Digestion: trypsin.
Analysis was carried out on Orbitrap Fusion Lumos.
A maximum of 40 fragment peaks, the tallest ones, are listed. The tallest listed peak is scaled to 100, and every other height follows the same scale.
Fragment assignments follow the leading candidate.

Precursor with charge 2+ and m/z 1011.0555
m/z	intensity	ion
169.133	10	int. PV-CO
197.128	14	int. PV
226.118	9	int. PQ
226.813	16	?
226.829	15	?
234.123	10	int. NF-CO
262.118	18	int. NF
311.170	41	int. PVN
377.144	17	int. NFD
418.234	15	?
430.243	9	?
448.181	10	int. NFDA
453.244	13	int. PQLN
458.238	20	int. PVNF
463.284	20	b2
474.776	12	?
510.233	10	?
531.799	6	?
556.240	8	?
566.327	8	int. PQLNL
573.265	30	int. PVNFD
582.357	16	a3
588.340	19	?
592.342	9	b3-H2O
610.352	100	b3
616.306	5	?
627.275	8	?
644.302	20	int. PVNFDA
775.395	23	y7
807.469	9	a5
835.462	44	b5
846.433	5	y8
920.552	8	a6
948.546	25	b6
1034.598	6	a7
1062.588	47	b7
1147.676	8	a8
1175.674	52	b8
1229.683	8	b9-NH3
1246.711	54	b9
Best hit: [+304.2071]-GTFPQLNLAPVNFDAL (fairly confident, 90%)
Modified residues: a TMTpro tag on the N-terminus | Monoisotopic mass: 2020.0954 Da | Cleavages seen: 7 of 15 | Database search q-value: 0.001 | Measured neutral mass: 2020.096 Da | Stretches of unproven order: G1-T2, P4-Q5, P10-L16